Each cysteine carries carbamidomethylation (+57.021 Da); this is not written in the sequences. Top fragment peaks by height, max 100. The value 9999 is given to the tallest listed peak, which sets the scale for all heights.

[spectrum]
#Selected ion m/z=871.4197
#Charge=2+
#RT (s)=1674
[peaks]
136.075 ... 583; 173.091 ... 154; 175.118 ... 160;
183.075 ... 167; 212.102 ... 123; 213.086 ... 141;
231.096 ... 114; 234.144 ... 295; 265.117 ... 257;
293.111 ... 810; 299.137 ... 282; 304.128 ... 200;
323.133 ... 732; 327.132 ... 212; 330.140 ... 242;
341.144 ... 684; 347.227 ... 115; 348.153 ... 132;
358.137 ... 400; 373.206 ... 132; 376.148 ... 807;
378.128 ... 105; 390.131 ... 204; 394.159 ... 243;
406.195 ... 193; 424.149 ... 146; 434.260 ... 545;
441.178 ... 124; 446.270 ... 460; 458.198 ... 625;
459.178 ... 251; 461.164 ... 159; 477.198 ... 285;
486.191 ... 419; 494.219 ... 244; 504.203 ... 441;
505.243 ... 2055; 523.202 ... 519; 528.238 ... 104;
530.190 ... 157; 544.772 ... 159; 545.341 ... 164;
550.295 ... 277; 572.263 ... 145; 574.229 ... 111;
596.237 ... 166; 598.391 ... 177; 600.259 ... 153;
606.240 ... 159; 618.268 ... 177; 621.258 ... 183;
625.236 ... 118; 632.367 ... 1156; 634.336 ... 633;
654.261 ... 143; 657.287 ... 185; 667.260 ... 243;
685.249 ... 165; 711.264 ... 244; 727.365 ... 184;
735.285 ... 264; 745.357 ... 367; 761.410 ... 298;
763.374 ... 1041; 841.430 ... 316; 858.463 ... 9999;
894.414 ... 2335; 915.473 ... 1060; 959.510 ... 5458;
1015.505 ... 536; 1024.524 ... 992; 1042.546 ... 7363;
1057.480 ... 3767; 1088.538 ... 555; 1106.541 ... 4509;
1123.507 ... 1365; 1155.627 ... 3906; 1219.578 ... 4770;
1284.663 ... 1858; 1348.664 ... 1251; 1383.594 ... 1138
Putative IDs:
1) ETYEIM[Oxidation]TPESVGLTR (confidence 99%)
Modifications: oxidation on M6
Elemental formula: C74H120N18O28S
Theoretical neutral mass: 1740.8240 Da
Mass error: +0.5 ppm
Matched peaks: 858.463 (y8), 1042.546 (y10-CH4SO), 959.510 (y9), 1106.541 (y10), 1155.627 (y11-CH4SO), 1284.663 (y12-CH4SO), 1348.664 (y12), 632.367 (y6), 376.148 (b3-H2O), 136.075 (imm(Y)), 1088.538 (y10-H2O), 523.202 (b4), 446.270 (y4), 841.430 (y8-NH3), 761.410 (y7), 394.159 (b3), 406.195 (internal YEI), 618.268 (b5-H2O), 545.341 (y5), 175.118 (y1), 544.772 (y10-H2O++), 213.086 (b2-H2O), 231.096 (b2)

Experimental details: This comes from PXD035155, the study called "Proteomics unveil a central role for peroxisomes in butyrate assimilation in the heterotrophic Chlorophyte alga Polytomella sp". The biological source of the sample is Polytomella sp. SAG 198.80. Sample conditions: strain: SAG 198.80; material: cells; medium: HAP medium with acetate (1 gC/L); time: exponential growth phase. Enzymatic digestion was performed using trypsin. Tandem mass spectra were obtained on Q Exactive HF.